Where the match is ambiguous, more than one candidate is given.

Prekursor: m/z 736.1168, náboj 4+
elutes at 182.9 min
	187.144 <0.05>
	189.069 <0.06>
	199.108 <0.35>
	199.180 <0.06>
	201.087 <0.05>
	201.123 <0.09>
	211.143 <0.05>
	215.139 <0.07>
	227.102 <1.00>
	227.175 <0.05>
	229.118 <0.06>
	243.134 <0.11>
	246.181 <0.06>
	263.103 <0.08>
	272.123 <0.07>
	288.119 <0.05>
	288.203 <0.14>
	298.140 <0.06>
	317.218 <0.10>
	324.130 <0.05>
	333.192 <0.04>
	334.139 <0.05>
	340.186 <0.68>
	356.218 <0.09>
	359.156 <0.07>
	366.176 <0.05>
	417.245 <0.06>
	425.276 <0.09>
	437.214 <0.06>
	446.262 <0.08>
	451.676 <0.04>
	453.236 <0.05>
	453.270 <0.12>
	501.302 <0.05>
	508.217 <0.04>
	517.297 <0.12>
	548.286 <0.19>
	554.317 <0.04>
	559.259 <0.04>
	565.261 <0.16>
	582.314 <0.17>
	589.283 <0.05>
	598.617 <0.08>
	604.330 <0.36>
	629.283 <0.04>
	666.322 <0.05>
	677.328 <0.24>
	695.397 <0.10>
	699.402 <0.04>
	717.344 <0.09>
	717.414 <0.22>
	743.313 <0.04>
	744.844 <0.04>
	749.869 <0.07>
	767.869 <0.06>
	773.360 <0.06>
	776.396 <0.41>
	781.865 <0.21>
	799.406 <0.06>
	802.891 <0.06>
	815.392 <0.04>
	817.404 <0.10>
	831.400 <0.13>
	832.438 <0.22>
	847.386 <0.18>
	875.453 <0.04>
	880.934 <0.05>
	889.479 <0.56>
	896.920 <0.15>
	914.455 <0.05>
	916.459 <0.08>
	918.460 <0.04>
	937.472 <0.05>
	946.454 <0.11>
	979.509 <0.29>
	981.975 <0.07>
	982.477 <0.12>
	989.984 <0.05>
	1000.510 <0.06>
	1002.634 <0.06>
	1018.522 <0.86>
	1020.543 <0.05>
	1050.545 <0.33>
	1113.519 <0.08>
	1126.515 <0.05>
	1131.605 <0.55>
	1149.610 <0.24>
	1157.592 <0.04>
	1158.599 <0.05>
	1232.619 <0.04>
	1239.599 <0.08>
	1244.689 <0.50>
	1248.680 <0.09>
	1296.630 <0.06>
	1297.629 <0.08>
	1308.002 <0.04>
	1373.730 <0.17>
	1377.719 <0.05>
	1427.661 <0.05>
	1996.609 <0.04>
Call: MGSNM[Oxidation]VEHLLELGHEVVAFDLSAEAVK [highly likely]; or M[Oxidation]GSNMVEHLLELGHEVVAFDLSAEAVK [less likely]
PTMs: oxidation on M5
Elemental formula: C128H205N33O42S2
Calculated mass: 2940.4361 Da
Precursor mass error: +0.7 ppm
Explained intensity: 34%
Precursor neutral mass: 2940.438 Da
Stretches of unproven order: S3-H8, L10-E11, L12-G13, V26-K27
Peak identities, assuming the first:
189.069	b2
246.181	y2
272.123	int(AEA)
288.119	int(SAE)
317.218	y3
324.130	int(GHE)
334.139	int(AFD)
356.218	int(LLE)
359.156	int(SAEA)
366.176	int(VEH)
437.214	int(ELGH)
446.262	y4
451.676	b8++
508.217	b9++
517.297	y5
565.261	b15+++
604.330	y6
629.283	b11++
699.402	y7-H2O
717.414	y7
832.438	y8
847.386	b15++
896.920	b16++
918.460	y25+++
937.472	y26+++
946.454	b17++
979.509	y9
981.975	b18++
982.477	b18++ iso1
1020.543	y19++
1050.545	y10
1131.605	y11-H2O
1149.610	y11
1239.599	b23-H2O++
1248.680	y12
1377.719	y13
1427.661	b13

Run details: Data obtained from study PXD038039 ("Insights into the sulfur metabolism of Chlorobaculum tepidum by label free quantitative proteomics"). This sample is of Chlorobaculum tepidum TLS origin. Sample conditions: material: whole cell lysate; time: 20 hours post incubation. Proteolytic enzyme: trypsin. The method of fragmentation was HCD.